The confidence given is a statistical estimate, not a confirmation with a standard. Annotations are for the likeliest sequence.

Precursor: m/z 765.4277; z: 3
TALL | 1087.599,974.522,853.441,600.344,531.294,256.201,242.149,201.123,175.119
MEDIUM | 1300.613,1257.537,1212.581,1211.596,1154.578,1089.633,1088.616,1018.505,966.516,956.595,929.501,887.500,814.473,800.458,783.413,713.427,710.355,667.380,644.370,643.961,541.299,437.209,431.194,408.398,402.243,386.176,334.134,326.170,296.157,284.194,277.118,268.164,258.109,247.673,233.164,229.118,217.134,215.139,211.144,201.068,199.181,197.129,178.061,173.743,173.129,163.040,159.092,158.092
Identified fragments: 175.119 = y1 +R, 600.344 = y5, 713.427 = y6 +L, 800.458 = y7 +S, 887.500 = y8 +S, 974.522 = y9 +S, 1087.599 = y10 +L, 284.194 = b2 +[+57.0215]-LL, 667.380 = b7, 853.441 = b9 +AD, 966.516 = b10 +I, 158.092 = y1-NH3, 256.201 = a2, 173.129 = int(LS-CO), 201.123 = int(LS), 211.144 = int(LP), 229.118 = int(DI), 242.149 = int(LQ), 258.109 = int(AAD), 268.164 = int(LGP)
Potential peptides: {"[+57.0215]-LLGPSAAADILQLSSSLPLQSR": "low"}
Neutral mass: 2293.261 Da

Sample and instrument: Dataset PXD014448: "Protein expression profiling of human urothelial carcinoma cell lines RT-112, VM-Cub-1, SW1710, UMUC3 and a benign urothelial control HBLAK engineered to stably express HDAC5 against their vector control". The sample is from Homo sapiens. Experimental condition: strain: RT-112; material: cultured cells; genotype: HDAC5 overexpression (lentiviral); health: urothelial carcinoma; medium: DMEM GlutaMAX with 10% fetal calf serum. Enzyme used for proteolysis: trypsin. Fragmentation by HCD; spectra measured on Q Exactive.